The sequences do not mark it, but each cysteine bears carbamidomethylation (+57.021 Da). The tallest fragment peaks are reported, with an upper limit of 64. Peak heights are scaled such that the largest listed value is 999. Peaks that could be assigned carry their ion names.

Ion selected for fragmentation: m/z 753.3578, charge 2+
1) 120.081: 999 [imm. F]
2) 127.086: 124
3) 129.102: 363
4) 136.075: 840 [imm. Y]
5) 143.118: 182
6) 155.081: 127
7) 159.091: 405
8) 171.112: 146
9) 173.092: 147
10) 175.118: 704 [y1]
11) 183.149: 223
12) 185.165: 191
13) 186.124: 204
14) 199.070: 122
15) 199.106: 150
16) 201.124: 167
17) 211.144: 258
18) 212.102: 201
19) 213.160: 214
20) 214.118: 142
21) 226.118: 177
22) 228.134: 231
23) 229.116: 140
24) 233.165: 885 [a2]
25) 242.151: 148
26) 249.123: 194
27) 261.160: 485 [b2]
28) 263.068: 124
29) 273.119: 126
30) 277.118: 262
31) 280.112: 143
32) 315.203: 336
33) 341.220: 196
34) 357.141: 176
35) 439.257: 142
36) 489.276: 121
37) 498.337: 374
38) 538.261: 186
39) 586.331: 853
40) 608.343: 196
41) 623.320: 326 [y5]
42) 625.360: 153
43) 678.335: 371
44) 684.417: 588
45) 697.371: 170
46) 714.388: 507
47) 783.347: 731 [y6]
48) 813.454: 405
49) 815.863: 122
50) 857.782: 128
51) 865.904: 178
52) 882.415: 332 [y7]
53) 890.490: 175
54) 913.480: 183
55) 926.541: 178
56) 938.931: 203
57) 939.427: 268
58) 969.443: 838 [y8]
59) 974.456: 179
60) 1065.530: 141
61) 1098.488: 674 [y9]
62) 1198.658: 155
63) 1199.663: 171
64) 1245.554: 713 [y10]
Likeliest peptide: LFFESVCGEVYR [confident, 99%]
Modified residues: only the fixed ones
Formula: C69H100N16O20S
Theoretical neutral mass: 1504.7021 Da
Mass error: -0.7 ppm
Share of listed intensity explained: 39%
Cleavages seen: 7 of 11
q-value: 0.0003
Precursor neutral mass: 1504.701 Da

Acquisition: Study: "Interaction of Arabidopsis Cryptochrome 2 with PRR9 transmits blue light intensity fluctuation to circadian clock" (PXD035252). Species of origin: Arabidopsis thaliana. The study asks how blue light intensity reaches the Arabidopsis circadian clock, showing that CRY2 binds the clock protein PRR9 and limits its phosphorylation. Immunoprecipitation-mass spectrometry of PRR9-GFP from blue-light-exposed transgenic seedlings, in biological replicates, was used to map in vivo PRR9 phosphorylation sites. Recorded for this sample: genotype: PRR9:PRR9-GFP transgenic; material: seedlings; treatment: blue light 40 µmol m-2 s-1; time: 5 h blue light from ZT0 (ZT5); medium: MS medium with 3% sucrose; extract: GFP-Trap immunoprecipitation of PRR9-GFP, on-bead trypsin digest. enzyme=trypsin. The peptide ions were fragmented by HCD; the mass spectrometer was Orbitrap Fusion Lumos.